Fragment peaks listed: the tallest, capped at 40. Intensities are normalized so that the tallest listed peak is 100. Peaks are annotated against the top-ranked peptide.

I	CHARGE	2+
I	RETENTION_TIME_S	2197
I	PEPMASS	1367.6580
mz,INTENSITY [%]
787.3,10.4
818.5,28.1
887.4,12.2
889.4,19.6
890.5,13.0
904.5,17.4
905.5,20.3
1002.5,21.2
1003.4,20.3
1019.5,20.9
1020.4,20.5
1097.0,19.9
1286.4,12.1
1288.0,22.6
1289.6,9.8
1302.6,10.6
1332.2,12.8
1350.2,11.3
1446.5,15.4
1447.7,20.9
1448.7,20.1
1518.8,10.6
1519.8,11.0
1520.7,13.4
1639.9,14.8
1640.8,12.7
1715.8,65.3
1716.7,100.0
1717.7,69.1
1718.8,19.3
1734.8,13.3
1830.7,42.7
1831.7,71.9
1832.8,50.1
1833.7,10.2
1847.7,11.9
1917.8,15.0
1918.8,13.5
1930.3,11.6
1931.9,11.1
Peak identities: 818.5 y8 | 889.4 y9 | 1002.5 y10 | 1715.8 y17 | 1830.7 y18 | 904.5 b8 | 1019.5 b9 | 1448.7 b13 | 1519.8 b14 | 787.3 b7-H2O | 887.4 b8-NH3 | 890.5 y9 isotope
ID: NFSIDDLVDPTAC(cam)ANVLATGNTNPSK (confidence 90%)
Monoisotopic mass: 2733.2916 Da
Precursor error: +3.6 ppm
Matched intensity: 30%
Organism: Eubacterium limosum
Observed mass: 2733.301 Da
Residues whose order the peaks leave open: N1-V8, P10-C13, N15-V16, T19-K26

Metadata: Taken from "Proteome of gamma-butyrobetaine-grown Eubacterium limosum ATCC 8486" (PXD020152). Material from Eubacterium limosum was analysed. Sample conditions: strain: ATCC 8486; genome: CP019962.1; material: cells; treatment: gamma-butyrobetaine as growth substrate; dose: 50 mM; medium: defined anaerobic low salt medium. The digestion used trypsin. Mass spectrometer used: Orbitrap Fusion. Fragment m/z values are accurate only to about 0.5.